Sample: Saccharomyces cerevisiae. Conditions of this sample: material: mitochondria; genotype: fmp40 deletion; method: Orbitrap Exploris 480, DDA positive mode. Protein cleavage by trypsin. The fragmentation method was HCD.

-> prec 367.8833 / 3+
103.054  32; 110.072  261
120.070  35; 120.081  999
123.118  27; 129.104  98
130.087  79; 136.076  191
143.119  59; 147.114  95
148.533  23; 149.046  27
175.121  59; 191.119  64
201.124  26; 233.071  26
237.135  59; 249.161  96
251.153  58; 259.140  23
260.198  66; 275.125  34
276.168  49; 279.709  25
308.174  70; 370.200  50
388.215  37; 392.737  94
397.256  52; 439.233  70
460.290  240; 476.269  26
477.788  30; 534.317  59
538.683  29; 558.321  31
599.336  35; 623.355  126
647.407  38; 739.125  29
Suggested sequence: FAVHLHHLK
Conf.: 99%
Runners-up: nothing close
Elemental formula: C53H80N16O10
Calculated mass: 1100.6243 Da
Mass error: +3.4 ppm
Cleavages seen: 7 of 8
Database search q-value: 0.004
Source protein: Mitochondrial inner membrane m-AAA protease component YTA12 (YTA12, P40341)
Position in protein: 528-536
Protein's organism: Saccharomyces cerevisiae
Peptide ends: one end was not made by the enzyme
Order taken from the database: A2-V3
Fragment matches: imm H = 110.072, imm F = 120.081, y1-H2O = 129.104, y1-NH3 = 130.087, y1 = 147.114, a2 = 191.119, internal VH = 237.135, internal HL = 251.153, y2 = 260.198, internal HH = 275.125, internal AVH = 308.174, internal HLH = 388.215, y6²⁺ = 392.737, y3 = 397.256, y8²⁺ = 477.788, y4 = 534.317, y5 = 647.407